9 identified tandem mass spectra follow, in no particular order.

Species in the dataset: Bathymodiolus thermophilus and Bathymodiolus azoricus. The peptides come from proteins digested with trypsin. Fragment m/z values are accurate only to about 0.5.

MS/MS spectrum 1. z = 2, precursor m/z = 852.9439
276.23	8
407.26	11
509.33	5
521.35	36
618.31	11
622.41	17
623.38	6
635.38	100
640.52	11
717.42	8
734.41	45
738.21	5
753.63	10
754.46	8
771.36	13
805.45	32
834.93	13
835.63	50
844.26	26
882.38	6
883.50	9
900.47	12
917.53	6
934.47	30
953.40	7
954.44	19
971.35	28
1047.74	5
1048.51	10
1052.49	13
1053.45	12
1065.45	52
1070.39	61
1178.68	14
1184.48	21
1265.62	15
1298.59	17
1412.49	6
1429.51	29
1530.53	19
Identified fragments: 276.23 y2; 407.26 y3; 521.35 y4; 635.38 y5; 734.41 y6; 805.45 y7; 934.47 y8; 1065.45 y9; 1178.68 y10; 1265.62 y11; 640.52 b6; 771.36 b7; 900.47 b8; 971.35 b9; 1070.39 b10; 1184.48 b11; 1298.59 b12; 1429.51 b13; 1530.53 b14; 618.31 y5-NH3; 717.42 y6-NH3; 917.53 y8-NH3; 1048.51 y9-NH3; 509.33 b5-H2O; 622.41 b6-H2O; 882.38 b8-H2O; 883.50 b8-NH3; 953.40 b9-H2O; 954.44 b9-NH3; 1052.49 b10-H2O; 1412.49 b13-NH3; 844.26 parent-H2O 2+
Peptide call: VLNLSIMEAVNNMTR (99%)

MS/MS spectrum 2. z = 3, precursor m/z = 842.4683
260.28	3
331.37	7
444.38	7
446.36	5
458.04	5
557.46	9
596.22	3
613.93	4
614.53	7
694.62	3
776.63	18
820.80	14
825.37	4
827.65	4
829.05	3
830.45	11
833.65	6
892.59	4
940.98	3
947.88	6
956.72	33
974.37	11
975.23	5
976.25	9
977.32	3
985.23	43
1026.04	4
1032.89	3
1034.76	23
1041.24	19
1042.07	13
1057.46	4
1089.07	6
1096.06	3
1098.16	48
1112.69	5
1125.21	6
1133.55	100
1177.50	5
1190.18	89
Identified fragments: 260.28 y2; 331.37 y3; 444.38 y4; 557.46 y5; 974.37 y9; 956.72 y18 2+; 1034.76 y20 2+; 614.53 b7; 1177.50 b13; 776.63 b16 2+; 892.59 b18 2+; 1098.16 b22 2+; 1133.55 b23 2+; 1190.18 b24 2+; 976.25 b20-H2O 2+ or y19-H2O 2+; 985.23 y19 2+ or b20 2+; 975.23 y9 13C
Peptide call: AATDVVGPPNIAAFNIMTNALLALK (90%)

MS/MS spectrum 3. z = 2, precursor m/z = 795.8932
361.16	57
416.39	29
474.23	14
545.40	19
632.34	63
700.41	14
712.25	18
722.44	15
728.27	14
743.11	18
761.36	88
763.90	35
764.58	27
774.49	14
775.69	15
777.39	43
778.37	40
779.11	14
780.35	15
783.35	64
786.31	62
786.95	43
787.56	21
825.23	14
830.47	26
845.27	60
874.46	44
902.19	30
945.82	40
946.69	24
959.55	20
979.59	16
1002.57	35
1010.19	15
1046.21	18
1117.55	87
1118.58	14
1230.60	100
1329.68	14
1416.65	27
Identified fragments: 416.39 y3; 545.40 y4; 632.34 y5; 761.36 y6; 874.46 y7; 1002.57 y8; 1117.55 y9; 1230.60 y10; 1329.68 y11; 722.44 y12 2+; 361.16 b3; 474.23 b4; 830.47 b7; 959.55 b8; 1416.65 b12; 786.95 parent-H2O 2+; 1118.58 y9 13C
Peptide call: M(ox)NVIDQIESEQLR (99%)

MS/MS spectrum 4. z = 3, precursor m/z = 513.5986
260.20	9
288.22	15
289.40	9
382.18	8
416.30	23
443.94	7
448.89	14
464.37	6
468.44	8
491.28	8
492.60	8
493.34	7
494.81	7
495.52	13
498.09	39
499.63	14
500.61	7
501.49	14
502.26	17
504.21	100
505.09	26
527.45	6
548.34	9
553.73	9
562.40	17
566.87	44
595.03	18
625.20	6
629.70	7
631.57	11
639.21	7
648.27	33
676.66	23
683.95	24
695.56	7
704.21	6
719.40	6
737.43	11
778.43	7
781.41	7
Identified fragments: 416.30 y4; 443.94 y8 2+; 493.34 y9 2+; 566.87 y10 2+; 648.27 y11 2+; 683.95 y12 2+; 494.81 y13 3+; 781.41 b7; 562.40 b10 2+; 382.18 b7-H2O 2+
Peptide call: GDAYFVKNDLPATK (99%)

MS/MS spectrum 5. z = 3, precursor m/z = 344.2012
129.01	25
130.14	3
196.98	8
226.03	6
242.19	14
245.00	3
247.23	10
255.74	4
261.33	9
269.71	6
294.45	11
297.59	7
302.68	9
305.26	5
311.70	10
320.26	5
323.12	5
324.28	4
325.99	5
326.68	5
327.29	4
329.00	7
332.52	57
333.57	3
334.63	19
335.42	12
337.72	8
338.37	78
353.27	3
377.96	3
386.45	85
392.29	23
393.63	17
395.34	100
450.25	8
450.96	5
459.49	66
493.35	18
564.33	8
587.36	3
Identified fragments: 305.26 y3; 392.29 y4; 196.98 y4 2+; 493.35 y5; 247.23 y5 2+; 564.33 y6; 395.34 y8 2+; 459.49 y9 2+; 242.19 b2; 269.71 b5 2+; 320.26 b6 2+; 337.72 y7-H2O 2+; 386.45 y8-H2O 2+; 338.37 parent-H2O 3+
Peptide call: LKPQATSSAK (99%)

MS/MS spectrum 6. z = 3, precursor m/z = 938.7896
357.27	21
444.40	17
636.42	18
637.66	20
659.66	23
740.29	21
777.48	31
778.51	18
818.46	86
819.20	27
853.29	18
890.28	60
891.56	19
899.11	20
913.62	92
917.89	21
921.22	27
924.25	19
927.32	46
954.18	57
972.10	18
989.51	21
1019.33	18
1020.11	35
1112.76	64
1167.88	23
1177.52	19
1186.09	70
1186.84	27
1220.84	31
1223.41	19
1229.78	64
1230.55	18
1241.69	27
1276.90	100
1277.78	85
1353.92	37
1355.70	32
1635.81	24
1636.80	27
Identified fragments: 357.27 y3; 444.40 y4; 777.48 y7; 989.51 y9; 1223.41 b10; 740.29 b12 2+; 913.62 b15 2+; 1112.76 b19 2+; 1186.09 b20 2+; 1229.78 b21 2+; 1220.84 b21-H2O 2+; 659.66 y12-H2O 2+ or y12-NH3 2+; 890.28 b8 or y8; 954.18 b16-H2O 2+ or y16-H2O 2+; 1019.33 b9-H2O or b17 2+; 1177.52 b20-H2O 2+ or b20-NH3 2+; 778.51 y7 13C
Peptide call: YGSELPNEFWQQMNTVLDAFSLPK (90%)

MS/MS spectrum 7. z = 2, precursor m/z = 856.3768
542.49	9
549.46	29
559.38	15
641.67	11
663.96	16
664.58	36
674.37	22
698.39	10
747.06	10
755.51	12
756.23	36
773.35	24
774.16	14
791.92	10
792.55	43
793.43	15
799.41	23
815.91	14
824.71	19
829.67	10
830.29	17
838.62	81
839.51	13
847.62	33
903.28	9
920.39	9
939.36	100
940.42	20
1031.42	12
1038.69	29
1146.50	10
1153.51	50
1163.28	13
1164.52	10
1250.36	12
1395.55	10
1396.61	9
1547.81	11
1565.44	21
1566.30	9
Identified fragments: 549.46 y5; 664.58 y6; 792.55 y8; 939.36 y9; 1038.69 y10; 1153.51 y11; 641.67 y12 2+; 1395.55 y13; 698.39 y13 2+; 799.41 y15 2+; 559.38 b5; 674.37 b6; 773.35 b7; 920.39 b8; 1163.28 b11; 1250.36 b12; 1565.44 b15; 747.06 y14-H2O 2+; 903.28 b8-NH3; 1031.42 b10-NH3; 1146.50 b11-NH3; 1547.81 b15-H2O; 756.23 b7-NH3 or y14 2+; 847.62 parent-H2O 2+; 774.16 b7 13C; 793.43 y8 13C; 940.42 y9 13C; 1396.61 y13 13C; 1566.30 b15 13C
Peptide call: NSDNQDVM(ox)GADSTTIK (99%)

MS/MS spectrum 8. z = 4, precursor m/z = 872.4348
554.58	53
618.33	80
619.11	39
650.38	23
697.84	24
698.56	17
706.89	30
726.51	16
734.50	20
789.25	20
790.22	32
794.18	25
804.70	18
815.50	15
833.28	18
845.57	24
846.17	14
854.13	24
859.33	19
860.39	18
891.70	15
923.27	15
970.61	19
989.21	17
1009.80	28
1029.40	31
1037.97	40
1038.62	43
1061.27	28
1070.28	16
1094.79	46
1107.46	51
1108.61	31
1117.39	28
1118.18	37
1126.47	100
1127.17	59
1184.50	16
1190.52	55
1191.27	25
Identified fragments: 734.50 y7; 1107.46 y10; 618.33 y11 2+; 845.57 y15 2+; 1009.80 y18 2+; 1037.97 y19 2+; 1094.79 y20 2+; 859.33 y23 3+; 891.70 y24 3+; 815.50 b7; 650.38 b11 2+; 706.89 b12 2+; 1070.28 b19 2+; 1126.47 b20 2+; 1190.52 b21 2+; 794.18 b21 3+; 1108.61 y10 13C
Peptide call: EAHFTQTPEEELGNTLLDILKPYIDADNGSR (90%)

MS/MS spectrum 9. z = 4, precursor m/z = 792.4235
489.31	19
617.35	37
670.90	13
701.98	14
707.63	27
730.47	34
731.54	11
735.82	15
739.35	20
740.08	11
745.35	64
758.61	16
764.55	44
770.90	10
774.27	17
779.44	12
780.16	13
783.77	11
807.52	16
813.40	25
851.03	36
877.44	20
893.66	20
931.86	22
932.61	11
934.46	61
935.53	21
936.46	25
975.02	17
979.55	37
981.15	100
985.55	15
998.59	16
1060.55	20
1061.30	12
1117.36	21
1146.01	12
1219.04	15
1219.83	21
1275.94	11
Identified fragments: 489.31 y4; 617.35 y5; 730.47 y6; 877.44 y7; 934.46 y8; 981.15 y26 3+; 1060.55 b19 2+; 707.63 b19 3+; 1117.36 b20 2+; 745.35 b20 3+; 1146.01 b21 2+; 764.55 b21 3+; 1219.04 b22 2+; 1275.94 b23 2+; 851.03 b23 3+; 936.46 b25 3+; 979.55 b26 3+; 813.40 b7-H2O or b22 3+; 998.59 b9-NH3 or b27 3+; 731.54 y6 13C; 935.53 y8 13C
Peptide call: ILM(ox)NDIDLAHISKPVLSENIGFLQQEGR (90%)